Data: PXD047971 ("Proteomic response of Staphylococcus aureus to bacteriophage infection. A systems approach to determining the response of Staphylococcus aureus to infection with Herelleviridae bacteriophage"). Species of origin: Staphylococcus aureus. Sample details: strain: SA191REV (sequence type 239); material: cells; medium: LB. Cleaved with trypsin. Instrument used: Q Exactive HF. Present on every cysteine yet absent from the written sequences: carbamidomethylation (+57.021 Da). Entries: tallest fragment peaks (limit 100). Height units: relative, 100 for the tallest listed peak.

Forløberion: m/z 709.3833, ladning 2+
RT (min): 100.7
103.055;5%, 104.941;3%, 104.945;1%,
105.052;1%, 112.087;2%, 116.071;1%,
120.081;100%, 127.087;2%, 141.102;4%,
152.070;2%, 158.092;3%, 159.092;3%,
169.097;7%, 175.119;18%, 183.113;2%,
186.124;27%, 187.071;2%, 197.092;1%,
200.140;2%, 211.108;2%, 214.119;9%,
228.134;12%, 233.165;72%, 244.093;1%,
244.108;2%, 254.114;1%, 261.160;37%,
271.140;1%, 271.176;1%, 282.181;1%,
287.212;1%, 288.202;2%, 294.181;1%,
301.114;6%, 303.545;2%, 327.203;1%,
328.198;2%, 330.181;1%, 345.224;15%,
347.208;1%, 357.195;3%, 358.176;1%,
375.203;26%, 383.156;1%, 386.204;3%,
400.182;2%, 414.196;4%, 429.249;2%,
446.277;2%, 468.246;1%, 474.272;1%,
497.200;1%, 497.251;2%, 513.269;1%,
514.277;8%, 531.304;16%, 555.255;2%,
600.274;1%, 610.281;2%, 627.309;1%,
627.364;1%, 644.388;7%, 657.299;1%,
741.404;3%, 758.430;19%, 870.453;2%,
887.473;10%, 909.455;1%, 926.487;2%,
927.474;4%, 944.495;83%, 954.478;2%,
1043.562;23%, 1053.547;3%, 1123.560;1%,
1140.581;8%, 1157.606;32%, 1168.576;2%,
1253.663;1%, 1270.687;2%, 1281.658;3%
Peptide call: FLNVGENLWGLR
Conf.: confident, 99%
Competing matches: none
PTMs: none | Calculated mass: 1416.7514 Da | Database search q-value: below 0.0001 | Protein: Probable DNA-directed RNA polymerase subunit delta (rpoE, P66714) | Position in protein: 68-79 | Protein's organism: Staphylococcus aureus | Neutral mass: 1416.752 Da | Order not fixed by the main ion series: G5-E6
Peak annotations: 112.09 imm. R-NH3, 120.08 imm. F, 158.09 y1-NH3, 159.09 imm. W, 175.12 y1, 186.12 internal NV-CO, 187.07 internal GE, 200.14 internal LN-CO, 214.12 internal NV, 228.13 internal LN, 233.17 a2, 244.09 internal EN, 244.11 internal WG, 261.16 b2, 271.14 internal NVG, 271.18 y2-NH3, 288.20 y2, 301.11 internal GEN, 327.20 internal LNV, 328.20 y3-NH3, 345.22 y3, 347.21 a3, 357.20 b3-H2O, 358.18 b3-NH3, 375.20 b3, 400.18 internal NVGE, 414.20 internal GENL, 446.28 a4, 474.27 b4, 514.28 y4-NH3, 531.30 y4, 627.36 y5-NH3, 644.39 y5, 741.40 y6-NH3, 758.43 y6, 926.49 y8-H2O, 927.47 y8-NH3, 944.50 y8, 1043.56 y9, 1140.58 y10-NH3, 1157.61 y10, 1253.66 y11-NH3, 1270.69 y11